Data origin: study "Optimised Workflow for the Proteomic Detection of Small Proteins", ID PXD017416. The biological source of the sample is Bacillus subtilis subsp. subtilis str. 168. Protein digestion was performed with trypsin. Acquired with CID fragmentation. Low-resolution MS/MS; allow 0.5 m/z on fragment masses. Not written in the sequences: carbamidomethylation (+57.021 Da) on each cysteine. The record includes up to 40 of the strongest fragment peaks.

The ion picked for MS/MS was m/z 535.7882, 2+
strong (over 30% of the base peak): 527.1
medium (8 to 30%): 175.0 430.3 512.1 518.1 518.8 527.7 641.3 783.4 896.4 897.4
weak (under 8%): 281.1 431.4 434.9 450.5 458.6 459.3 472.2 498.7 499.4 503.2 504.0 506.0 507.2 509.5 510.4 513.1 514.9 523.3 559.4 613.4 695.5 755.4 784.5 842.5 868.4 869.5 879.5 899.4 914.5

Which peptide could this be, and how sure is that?
GPGSGREAAIR - near certain

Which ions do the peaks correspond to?
175.0 y1; 430.3 y4; 559.4 y5; 641.3 b7; 783.4 b9; 896.4 b10; 842.5 y8-NH3; 899.4 y9-NH3; 281.1 b4-H2O; 879.5 b10-NH3; 613.4 a7; 868.4 a10; 527.1 precursor-H2O++; 527.7 precursor-NH3++; 431.4 y4 isotope; 784.5 b9 isotope; 897.4 b10 isotope

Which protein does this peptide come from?
Small ribosomal subunit protein uS11 (rpsK, P04969), residues 90 to 100.